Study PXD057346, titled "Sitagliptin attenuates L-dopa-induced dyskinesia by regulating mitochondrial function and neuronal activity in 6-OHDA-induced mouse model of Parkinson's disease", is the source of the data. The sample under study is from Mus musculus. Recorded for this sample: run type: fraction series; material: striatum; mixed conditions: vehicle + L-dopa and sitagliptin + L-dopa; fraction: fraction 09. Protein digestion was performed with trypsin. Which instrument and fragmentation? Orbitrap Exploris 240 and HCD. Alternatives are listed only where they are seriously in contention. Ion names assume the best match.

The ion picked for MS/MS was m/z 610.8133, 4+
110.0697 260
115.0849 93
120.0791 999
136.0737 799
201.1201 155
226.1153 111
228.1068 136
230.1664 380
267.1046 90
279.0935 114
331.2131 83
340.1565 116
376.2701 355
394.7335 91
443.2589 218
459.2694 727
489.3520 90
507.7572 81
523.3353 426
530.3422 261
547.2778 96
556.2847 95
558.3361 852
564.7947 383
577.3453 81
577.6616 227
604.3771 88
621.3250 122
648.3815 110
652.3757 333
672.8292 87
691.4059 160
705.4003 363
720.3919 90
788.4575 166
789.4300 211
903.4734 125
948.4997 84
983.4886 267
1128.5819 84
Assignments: 376.2701 [y1], 523.3353 [y2], 652.3757 [y3], 789.4300 [y4], 903.4734 [y5], 1128.5819 [y7], 564.7947 [y7^2], 672.8292 [y9^2], 331.2131 [b1], 459.2694 [b2], 558.3361 [b3], 705.4003 [b4], 983.4886 [b6], 507.7572 [y6-NH3^2], 556.2847 [y7-NH3^2], 530.3422 [a3], 201.1201 [internal IS], 226.1153 [internal PQ], 267.1046 [internal HE], 279.0935 [internal YD], 340.1565 [internal PQN], 110.0697 [Imm-H], 120.0791 [Imm-F], 136.0737 [Imm-Y], 230.1664 [cleaved tag]
Call: [TMT6plex]-TQVFYDISEPQNHEFK[TMT6plex], 99%
Modified residues: a TMT 6/10/11-plex tag on the N-terminus and a TMT 6/10/11-plex tag on K16; Precursor error: -9.6 ppm; Bonds covered: 12 of 15; Taxon: Mus musculus; Neutral mass: 2439.224 Da